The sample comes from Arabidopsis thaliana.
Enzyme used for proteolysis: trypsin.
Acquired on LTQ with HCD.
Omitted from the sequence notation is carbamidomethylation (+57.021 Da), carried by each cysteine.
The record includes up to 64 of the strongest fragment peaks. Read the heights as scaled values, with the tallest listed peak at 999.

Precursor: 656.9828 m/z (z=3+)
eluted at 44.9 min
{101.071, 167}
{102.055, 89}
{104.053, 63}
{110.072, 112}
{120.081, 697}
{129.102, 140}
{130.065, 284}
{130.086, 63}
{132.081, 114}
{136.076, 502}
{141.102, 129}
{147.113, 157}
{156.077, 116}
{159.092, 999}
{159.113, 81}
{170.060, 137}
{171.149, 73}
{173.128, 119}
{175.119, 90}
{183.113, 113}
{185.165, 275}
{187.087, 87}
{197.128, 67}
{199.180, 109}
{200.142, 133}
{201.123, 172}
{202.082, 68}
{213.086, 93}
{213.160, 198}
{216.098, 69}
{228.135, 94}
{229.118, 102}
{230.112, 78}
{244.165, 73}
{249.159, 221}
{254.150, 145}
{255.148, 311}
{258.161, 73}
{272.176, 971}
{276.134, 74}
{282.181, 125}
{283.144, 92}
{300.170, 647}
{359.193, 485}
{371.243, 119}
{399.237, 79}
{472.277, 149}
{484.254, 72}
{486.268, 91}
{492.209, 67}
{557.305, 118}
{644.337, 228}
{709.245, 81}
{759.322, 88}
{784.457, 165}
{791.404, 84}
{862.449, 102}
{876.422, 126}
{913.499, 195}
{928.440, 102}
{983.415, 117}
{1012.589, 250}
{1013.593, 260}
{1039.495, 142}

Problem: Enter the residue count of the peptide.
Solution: Number of residues: 18.

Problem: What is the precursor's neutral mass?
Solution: That works out to 1967.927 Da: (m/z − 1.00728) × 3.

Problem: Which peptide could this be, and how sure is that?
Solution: LVSVPEM(ox)GYDAFSADVPR (prob. 0.99)

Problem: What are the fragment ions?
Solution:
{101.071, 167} none
{102.055, 89} Imm-E
{104.053, 63} Imm-M
{110.072, 112} none
{120.081, 697} Imm-F
{129.102, 140} none
{130.065, 284} none
{130.086, 63} none
{132.081, 114} none
{136.076, 502} Imm-Y
{141.102, 129} none
{147.113, 157} none
{156.077, 116} none
{159.092, 999} none
{159.113, 81} none
{170.060, 137} none
{171.149, 73} none
{173.128, 119} none
{175.119, 90} y1
{183.113, 113} none
{185.165, 275} a2
{187.087, 87} none
{197.128, 67} none
{199.180, 109} none
{200.142, 133} none
{201.123, 172} none
{202.082, 68} none
{213.086, 93} none
{213.160, 198} b2
{216.098, 69} none
{228.135, 94} none
{229.118, 102} none
{230.112, 78} none
{244.165, 73} none
{249.159, 221} none
{254.150, 145} none
{255.148, 311} y2-NH3
{258.161, 73} none
{272.176, 971} y2
{276.134, 74} none
{282.181, 125} b3-H2O
{283.144, 92} none
{300.170, 647} none
{359.193, 485} none
{371.243, 119} y3
{399.237, 79} none
{472.277, 149} none
{484.254, 72} none
{486.268, 91} y4
{492.209, 67} none
{557.305, 118} y5
{644.337, 228} y6
{709.245, 81} none
{759.322, 88} none
{784.457, 165} none
{791.404, 84} y7
{862.449, 102} y8
{876.422, 126} none
{913.499, 195} none
{928.440, 102} y17²⁺
{983.415, 117} none
{1012.589, 250} none
{1013.593, 260} none
{1039.495, 142} none

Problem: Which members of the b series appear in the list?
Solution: b2.

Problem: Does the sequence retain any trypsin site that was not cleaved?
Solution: None present.

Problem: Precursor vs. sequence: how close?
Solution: The mass error is -1.7 ppm, as the calculated m/z is 656.9839.

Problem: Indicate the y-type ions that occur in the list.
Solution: y1, y2, y3, y4, y5, y6, y7, y8 and y17.